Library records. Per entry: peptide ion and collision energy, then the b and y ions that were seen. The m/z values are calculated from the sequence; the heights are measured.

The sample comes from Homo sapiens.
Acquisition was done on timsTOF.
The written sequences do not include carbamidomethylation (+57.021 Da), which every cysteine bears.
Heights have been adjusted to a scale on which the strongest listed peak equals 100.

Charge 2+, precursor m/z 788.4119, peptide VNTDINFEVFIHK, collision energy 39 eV
430.193 78 b4
543.277 64 b5
1032.500 66 b9
1033.547 100 y8
1146.631 62 y9

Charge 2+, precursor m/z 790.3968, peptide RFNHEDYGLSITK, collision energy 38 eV
418.220 55 b3
555.279 100 b4
684.321 62 b5
781.445 41 y7
896.472 59 y8
1025.515 34 y9
1162.574 41 y10
1276.617 80 y11
1433.681 80 b12

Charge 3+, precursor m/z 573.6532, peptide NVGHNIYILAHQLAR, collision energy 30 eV
271.140 80 b3
348.201 49 y6^2
359.240 84 y3
399.698 65 b7^2
408.199 51 b4
487.299 70 y4
522.242 29 b5
542.817 48 y9^2
548.301 53 b10^2
599.359 49 y10^2
624.358 20 y5
635.326 23 b6
656.380 40 y11^2
695.395 44 y6
724.910 29 y12^2
753.420 89 y13^2
772.920 49 b14^2
798.389 42 b7
808.479 100 y7
911.473 51 b8
921.563 27 y8
1084.626 34 y9
1095.595 18 b10
1197.710 24 y10
1311.753 22 y11

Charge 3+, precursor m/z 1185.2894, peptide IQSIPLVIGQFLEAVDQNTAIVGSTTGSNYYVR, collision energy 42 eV
274.187 45 y2
329.182 16 b3
437.251 44 y3
442.266 100 b4
539.319 21 b5
600.314 28 y4
602.783 33 y11^2
652.318 22 y12^2
652.403 33 b6
708.859 57 y13^2
714.357 14 y5
744.378 19 y14^2
751.471 52 b7
794.902 23 y15^2
801.389 39 y6
858.410 62 y7
864.555 32 b8
915.953 17 y17^2
921.577 18 b9
959.458 44 y8
973.466 24 y18^2
1023.000 11 y19^2
1049.635 12 b10
1058.519 25 y20^2
1060.506 20 y9
1123.040 21 y21^2
1147.538 12 y10
1179.582 9 y22^2
1196.704 12 b11
1204.559 35 y11
1253.116 16 y23^2
1303.628 29 y12
1309.788 12 b12
1345.656 12 y25^2
1402.198 11 y26^2
1416.712 10 y13
1438.830 13 b13
1451.733 19 y27^2
1487.749 24 y14
1508.275 9 y28^2
1509.868 11 b14
1556.801 16 y29^2
1588.797 22 y15
1608.936 10 b15
1656.859 21 y31^2

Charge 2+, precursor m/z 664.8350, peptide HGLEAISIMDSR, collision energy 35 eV
262.151 56 y2
308.172 38 b3
437.214 100 b4
508.218 43 y4
508.251 64 b5
621.302 23 y5
621.336 33 b6
708.334 23 y6
708.367 24 b7
821.419 30 y7
821.452 43 b8
892.456 39 y8
1021.498 29 y9
1067.519 35 b10
1134.582 31 y10
1154.551 12 b11
1191.604 46 y11

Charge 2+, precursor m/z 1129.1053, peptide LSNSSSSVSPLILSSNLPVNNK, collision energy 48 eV
375.199 43 y3
402.198 76 b4
571.320 78 y5
576.262 66 b6
663.294 65 b7
684.404 46 y6
762.363 49 b8
798.447 26 y7
849.395 44 b9
885.479 32 y8
946.448 45 b10
972.511 37 y9
1059.532 55 b11
1085.595 80 y10
1172.616 49 b12
1198.679 100 y11
1408.816 88 y13
1495.848 65 y14
1681.948 40 y16
1686.891 32 b17

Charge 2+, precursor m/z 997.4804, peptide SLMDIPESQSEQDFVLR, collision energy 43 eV
387.271 22 y3
447.191 100 b4
534.340 60 y4
560.275 63 b5
657.328 39 b6
777.425 45 y6
786.370 24 b7
873.402 17 b8
906.468 45 y7
993.500 69 y8
1001.461 49 b9
1121.559 45 y9
1208.591 31 y10
1337.633 20 y11
1434.686 50 y12

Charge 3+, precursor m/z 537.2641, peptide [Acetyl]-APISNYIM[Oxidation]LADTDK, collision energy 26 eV
331.671 52 y6^2
478.214 100 y4
549.251 33 y5
662.336 20 y6
801.414 26 b7
809.371 33 y7

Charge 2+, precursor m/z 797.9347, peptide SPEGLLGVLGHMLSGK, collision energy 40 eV
291.166 43 y3
314.135 49 b3
371.156 31 b4
404.250 58 y4
484.240 54 b5
535.291 43 y5
597.324 59 b6
654.346 49 b7
672.350 56 y6
729.371 100 y7
753.414 59 b8
842.455 20 y8
866.498 59 b9
941.524 22 y9
998.545 76 y10
1060.579 25 b11
1111.629 37 y11
1191.619 37 b12
1224.713 22 y12
1281.735 22 y13
1304.703 31 b13

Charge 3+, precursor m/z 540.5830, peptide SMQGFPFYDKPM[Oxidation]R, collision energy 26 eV
219.080 23 b2
419.207 13 y3
486.734 25 y7^2
535.260 100 y8^2
547.302 12 y4
608.795 20 y9^2
637.305 18 y10^2
662.329 6 y5
701.335 32 y11^2
766.855 28 y12^2
795.349 34 b7
825.392 16 y6
1069.514 14 y8

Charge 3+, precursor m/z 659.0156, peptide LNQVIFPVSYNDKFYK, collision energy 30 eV
585.340 46 y4
630.817 94 y10^2
704.351 81 y11^2
760.893 100 y12^2
810.427 63 y13^2
931.478 53 y15^2
1064.505 44 y8
1260.626 29 y10
1407.694 31 y11

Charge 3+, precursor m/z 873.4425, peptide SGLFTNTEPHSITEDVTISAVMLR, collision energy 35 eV
258.145 87 b3
288.203 56 y2
405.213 28 b4
419.243 22 y3
506.261 55 b5
518.312 89 y4
586.273 78 b11^2
589.349 29 y5
617.329 51 y11^2
620.304 22 b6
642.815 66 b12^2
667.853 53 y12^2
676.381 47 y6
693.338 100 b13^2
721.352 32 b7
757.860 62 b14^2
789.465 40 y7
815.373 82 b15^2
850.394 43 b8
864.907 59 b16^2
884.967 75 y16^2
890.513 65 y8
915.431 48 b17^2
947.447 52 b9
949.488 64 y17^2
971.973 55 b18^2
989.581 27 y9
1000.012 83 y18^2
1015.489 44 b19^2
1051.008 80 b20^2
1057.033 59 y19^2
1100.542 75 b21^2
1104.608 63 y10
1107.557 60 y20^2
1181.091 71 y21^2
1222.604 18 b23^2
1233.651 27 y11
1334.698 58 y12

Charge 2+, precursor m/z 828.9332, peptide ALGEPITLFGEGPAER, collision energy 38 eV
242.150 30 b3
304.162 43 y2
371.193 54 b4
468.245 39 b5
472.251 73 y4
529.273 43 y5
581.329 25 b6
658.315 27 y6
682.377 88 b7
715.337 21 y7
795.461 21 b8
862.405 100 y8
942.529 42 b9
975.489 38 y9
999.551 27 b10
1076.537 35 y10
1189.621 49 y11
1286.674 30 y12
1415.717 21 y13
1472.738 20 y14

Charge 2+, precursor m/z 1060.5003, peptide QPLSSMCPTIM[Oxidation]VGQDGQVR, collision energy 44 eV
459.267 100 y4
574.294 71 y5
644.307 42 b6
759.374 61 y7
1005.478 82 y9
1316.663 42 y12
1361.626 62 b12
1607.734 52 y14